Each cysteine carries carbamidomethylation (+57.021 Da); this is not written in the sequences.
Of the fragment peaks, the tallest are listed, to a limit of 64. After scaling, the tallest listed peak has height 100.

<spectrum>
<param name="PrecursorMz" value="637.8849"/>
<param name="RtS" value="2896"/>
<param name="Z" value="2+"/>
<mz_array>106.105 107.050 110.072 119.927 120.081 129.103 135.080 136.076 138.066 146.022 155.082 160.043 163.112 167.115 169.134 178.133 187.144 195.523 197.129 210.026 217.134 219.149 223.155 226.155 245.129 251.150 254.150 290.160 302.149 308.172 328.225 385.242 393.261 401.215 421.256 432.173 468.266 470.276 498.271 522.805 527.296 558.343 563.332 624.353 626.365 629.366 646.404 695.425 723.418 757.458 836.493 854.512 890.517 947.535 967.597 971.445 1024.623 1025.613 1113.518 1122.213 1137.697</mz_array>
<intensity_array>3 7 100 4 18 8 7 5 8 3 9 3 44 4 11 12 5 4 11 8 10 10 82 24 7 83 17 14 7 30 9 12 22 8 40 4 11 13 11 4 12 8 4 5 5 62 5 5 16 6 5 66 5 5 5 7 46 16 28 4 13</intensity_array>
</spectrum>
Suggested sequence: HLGIPKPFGPVI
Match probability: 0.99
Molecular formula: C63H99N15O13
Precursor error: +0.4 ppm
Explained intensity: 76%
Bond coverage: 9 of 11
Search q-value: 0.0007
Protein match: Protein-arginine deiminase type-4 (PADI4, Q9UM07)
Location: 595-606
Taxon: Homo sapiens
Precursor neutral mass: 1273.755 Da
Stretches of unproven order: P7-F8, V11-I12
Ion assignments: immonium H 110.07, immonium F 120.08, internal GP 155.08, internal PV-28 169.13, internal PV 197.13, internal PF-28 217.13, a2 223.16, internal PK 226.16, internal PF 245.13, b2 251.15, internal GPV 254.15, b3-18 290.16, internal PFG 302.15, b3 308.17, y3 328.23, y4 385.24, a4 393.26, internal FGPV 401.22, b4 421.26, internal PKPF 470.28, internal PFGPV 498.27, b10^2 522.81, internal PKPFG 527.30, b11-18^2 563.33, internal PKPFGP 624.35, y6 629.37, b6 646.40, y7 757.46, y8 854.51, b8 890.52, b9 947.54, y9 967.60, y10 1024.62, y11 1137.70

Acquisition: The protease used was trypsin. Instrument: Q Exactive, HCD.